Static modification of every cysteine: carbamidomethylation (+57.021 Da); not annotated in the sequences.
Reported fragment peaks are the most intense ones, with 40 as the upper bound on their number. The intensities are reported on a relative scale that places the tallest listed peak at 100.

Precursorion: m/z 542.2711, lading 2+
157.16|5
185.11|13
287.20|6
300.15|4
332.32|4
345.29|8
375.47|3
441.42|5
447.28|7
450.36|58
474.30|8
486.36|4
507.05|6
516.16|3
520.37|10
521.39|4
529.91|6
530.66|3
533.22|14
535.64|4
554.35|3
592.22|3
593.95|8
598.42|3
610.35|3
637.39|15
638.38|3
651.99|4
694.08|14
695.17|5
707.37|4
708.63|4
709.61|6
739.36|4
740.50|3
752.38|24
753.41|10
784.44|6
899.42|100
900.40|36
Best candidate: ALFDYEPTK
Chance of being right: 0.99
Competing matches: nothing close
Calculated monoisotopic mass: 1082.5284 Da | Explained intensity: 73% | Neutral mass: 1082.528 Da
Labelled peaks: 157.16 (a2) | 185.11 (b2) | 332.32 (b3) | 345.29 (y3) | 447.28 (b4) | 450.36 (y7++) | 474.30 (y4) | 533.22 (parent-H2O++) | 592.22 (b5-H2O) | 610.35 (b5) | 637.39 (y5) | 638.38 (y5 iso1) | 739.36 (b6) | 752.38 (y6) | 753.41 (y6 iso1) | 899.42 (y7) | 900.40 (y7 iso1)

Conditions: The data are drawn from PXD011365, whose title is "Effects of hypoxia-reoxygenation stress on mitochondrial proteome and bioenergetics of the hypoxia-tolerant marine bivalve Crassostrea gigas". Organism of origin: Magallana gigas. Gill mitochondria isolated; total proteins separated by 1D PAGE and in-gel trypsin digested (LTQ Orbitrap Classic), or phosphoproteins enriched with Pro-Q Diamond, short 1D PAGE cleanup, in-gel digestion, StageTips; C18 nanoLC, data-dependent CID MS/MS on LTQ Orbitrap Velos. Recorded for this sample: material: gill mitochondria; extract: phosphoprotein-enriched mitochondrial proteins. The peptides come from proteins digested with trypsin. Fragment tolerance: 0.5 m/z.